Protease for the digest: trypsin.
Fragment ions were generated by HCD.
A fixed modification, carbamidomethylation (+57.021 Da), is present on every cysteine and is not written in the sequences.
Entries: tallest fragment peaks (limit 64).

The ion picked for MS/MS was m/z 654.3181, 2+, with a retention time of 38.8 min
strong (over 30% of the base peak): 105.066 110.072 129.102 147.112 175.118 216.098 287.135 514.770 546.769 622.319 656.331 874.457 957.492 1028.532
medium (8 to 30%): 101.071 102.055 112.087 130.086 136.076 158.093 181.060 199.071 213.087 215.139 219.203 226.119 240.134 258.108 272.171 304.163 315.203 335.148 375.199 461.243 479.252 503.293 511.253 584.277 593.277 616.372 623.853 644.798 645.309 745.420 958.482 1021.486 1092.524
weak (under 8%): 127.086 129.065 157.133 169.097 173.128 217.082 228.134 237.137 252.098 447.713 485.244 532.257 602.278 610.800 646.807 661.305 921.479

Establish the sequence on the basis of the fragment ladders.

The precursor sits at m/z 654.3181 with charge 2+, so the neutral mass is 1306.622 Da.

y series, read from the C-terminus, beginning at water plus a proton (19.018):
y1 175.118: +156.100 = R
y2 304.163: +129.045 = E
y3 375.199: +71.036 = A
y4 503.293: +128.094 = K
y5 616.372: +113.079 = L/I
y6 745.420: +129.048 = E
y7 874.457: +129.037 = E
y8 1021.486: +147.029 = M(+15.99)
y9 1092.524: +71.038 = A
What is left from the last y ion to MH+: 215.10 = a gap, perhaps N + T, or Q + S

We read the b series from the N-terminus, starting from a proton (1.007):
b2 216.098: +215.091 = a gap, perhaps N + T, or Q + S
b3 287.135: +71.037 = A

Partial sequence: <215.091>AM[Oxidation]EELKAER. L stands for leucine or isoleucine, which have the same mass.

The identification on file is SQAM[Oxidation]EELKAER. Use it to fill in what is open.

SQ weighs 215.091, for the gap of 215.091.
Calculated mass 1306.619 Da; observed 1306.622 Da.

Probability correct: 0.99
Annotated peaks: Q immonium = 101.071; E immonium = 102.055; R-NH3 immonium = 112.087; y1-NH3 = 158.093; y1 = 175.118; b2-NH3 = 199.071; b2 = 216.098; b3 = 287.135; y2 = 304.163; y3 = 375.199; y8-CH4SO^2 = 479.252; y4 = 503.293; y8^2 = 511.253; y9-CH4SO^2 = 514.770; y9^2 = 546.769; y10^2 = 610.800; y5 = 616.372; parent-CH4SO^2 = 622.319; parent-H2O^2 = 645.309; y6 = 745.420; y7 = 874.457; y8-CH4SO = 957.492; y8 = 1021.486; y9-CH4SO = 1028.532; y9 = 1092.524